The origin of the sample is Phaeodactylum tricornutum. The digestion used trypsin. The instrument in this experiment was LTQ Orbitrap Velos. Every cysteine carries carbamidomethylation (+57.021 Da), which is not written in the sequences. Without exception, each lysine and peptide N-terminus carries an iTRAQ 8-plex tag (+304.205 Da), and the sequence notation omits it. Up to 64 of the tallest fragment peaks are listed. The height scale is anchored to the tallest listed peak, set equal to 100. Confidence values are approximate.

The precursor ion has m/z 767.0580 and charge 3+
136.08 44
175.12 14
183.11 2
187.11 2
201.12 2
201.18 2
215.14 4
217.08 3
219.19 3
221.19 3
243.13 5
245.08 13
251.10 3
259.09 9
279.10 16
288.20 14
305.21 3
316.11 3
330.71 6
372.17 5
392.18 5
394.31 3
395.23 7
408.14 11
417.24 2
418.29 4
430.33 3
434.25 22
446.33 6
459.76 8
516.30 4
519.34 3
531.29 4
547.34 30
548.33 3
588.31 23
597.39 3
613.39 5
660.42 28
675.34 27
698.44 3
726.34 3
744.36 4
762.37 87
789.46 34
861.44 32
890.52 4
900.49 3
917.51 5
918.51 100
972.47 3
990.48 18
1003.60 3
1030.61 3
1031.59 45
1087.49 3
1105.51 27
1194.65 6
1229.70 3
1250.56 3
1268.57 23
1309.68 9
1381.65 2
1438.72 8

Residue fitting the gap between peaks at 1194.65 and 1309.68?
The separation is 115.03, consistent with aspartate (D) at residue mass 115.03.

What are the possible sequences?
1) EILQ(deam)EIYDEVSSGNEIR, probability 0.99

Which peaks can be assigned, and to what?
136.08,immonium Y
175.12,y(1)
187.11,VS internal
215.14,LQ(deam)-CO internal
217.08,DE-CO internal
243.13,LQ(deam) internal
245.08,DE internal
251.10,YD-CO internal
259.09,Q(deam)E internal
279.10,YD internal
288.20,y(2)
305.21,tag ion
372.17,LQ(deam)E internal
408.14,YDE internal
417.24,y(3)
434.25,b(1)
519.34,a(2)
531.29,y(4)
547.34,b(2)
588.31,y(5)
660.42,b(3)
675.34,y(6)
744.36,y(7)-H2O
762.37,y(7)
789.46,b(4)
861.44,y(8)
890.52,a(5)
900.49,b(5)-H2O
918.51,b(5)
972.47,y(9)-H2O
990.48,y(9)
1003.60,a(6)
1031.59,b(6)
1087.49,y(10)-H2O
1105.51,y(10)
1194.65,b(7)
1250.56,y(11)-H2O
1268.57,y(11)
1309.68,b(8)
1381.65,y(12)
1438.72,b(9)

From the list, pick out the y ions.
y1, y2, y3, y4, y5, y6, y7, y8, y9, y10, y11 and y12.

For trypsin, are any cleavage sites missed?
Zero.

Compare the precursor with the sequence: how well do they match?
The calculated m/z is 767.0584, so the error is -0.5 ppm.